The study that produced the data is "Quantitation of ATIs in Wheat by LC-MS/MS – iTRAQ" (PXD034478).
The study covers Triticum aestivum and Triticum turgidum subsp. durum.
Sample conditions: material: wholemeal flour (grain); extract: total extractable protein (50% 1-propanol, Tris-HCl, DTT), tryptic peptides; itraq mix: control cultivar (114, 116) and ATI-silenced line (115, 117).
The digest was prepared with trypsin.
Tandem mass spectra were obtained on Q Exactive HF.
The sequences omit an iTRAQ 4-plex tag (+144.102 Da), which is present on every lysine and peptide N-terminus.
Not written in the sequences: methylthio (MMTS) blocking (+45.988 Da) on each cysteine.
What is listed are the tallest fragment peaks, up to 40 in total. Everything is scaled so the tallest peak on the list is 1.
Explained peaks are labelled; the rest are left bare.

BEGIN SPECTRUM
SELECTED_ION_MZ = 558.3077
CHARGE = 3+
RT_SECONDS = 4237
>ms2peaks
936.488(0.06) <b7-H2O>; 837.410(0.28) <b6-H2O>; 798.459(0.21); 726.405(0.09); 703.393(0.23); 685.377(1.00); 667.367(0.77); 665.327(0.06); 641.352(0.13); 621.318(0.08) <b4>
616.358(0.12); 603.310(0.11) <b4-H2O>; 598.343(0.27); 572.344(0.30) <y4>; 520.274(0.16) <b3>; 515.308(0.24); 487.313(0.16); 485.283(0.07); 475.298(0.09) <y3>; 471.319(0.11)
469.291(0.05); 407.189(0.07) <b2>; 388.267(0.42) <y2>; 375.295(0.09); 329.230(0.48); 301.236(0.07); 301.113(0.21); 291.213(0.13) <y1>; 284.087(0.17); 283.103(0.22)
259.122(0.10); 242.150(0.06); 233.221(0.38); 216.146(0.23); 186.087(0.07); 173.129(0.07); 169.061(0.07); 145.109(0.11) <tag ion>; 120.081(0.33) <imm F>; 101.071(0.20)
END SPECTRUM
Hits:
1. MMLTFSVFPSPK (confident)
Chemical formula: C73[13C]6H125N15[15N]2O18S2; Calculated monoisotopic mass: 1671.8972 Da; Precursor mass error: +2.4 ppm; Matched intensity: 27%; Measured neutral mass: 1671.901 Da; Residues the ladder does not order: M1-M2, F5-F8